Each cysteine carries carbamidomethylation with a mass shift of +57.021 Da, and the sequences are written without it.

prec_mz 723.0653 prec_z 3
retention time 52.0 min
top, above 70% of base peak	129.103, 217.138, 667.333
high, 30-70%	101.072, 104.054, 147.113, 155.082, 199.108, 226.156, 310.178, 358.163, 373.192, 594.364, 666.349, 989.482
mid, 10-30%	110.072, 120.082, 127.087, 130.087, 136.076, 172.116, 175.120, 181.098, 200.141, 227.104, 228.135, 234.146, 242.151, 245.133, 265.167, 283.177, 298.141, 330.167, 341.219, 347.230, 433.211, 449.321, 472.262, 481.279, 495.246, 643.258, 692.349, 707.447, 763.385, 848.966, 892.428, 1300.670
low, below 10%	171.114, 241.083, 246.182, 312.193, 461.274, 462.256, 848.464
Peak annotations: y1 +K = 147.113, y2 +V = 246.182, y3 +T = 347.230, y4 +D = 462.256, y6 +TE = 692.349, y7 +A = 763.385, y8 +E = 892.428, y9 +P = 989.482, y9 2+ = 495.246, y12 +PTL = 1300.670, y16 2+ = 848.464, b2 +ML = 245.133, b3 +Q = 373.192, b4 +V = 472.262, y1-H2O = 129.103, y1-NH3 = 130.087, a2 = 217.138, internal GPK = 283.177, internal PEA = 298.141, internal PTL = 312.193, internal LQV = 341.219, internal PEATED = 643.258, imm Q = 101.072, imm M = 104.054, y16 2+ M+1 = 848.966
Suggested sequence: MLQVLGPKPTLPEATEDTVK
Posterior probability: 99%
Mods: none | Formula: C96H163N23O31S | Backbone bonds with an ion: 12 of 19 | Taxon: Equus caballus | Neutral mass: 2166.174 Da | Peptide ends: one end was not made by the enzyme | Residues the ladder does not order: M1-L2, L5-K8, P9-L11, T15-E16

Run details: The biological source of the sample is Equus caballus. Enzyme used for proteolysis: trypsin. Mass spectrometer: Q Exactive.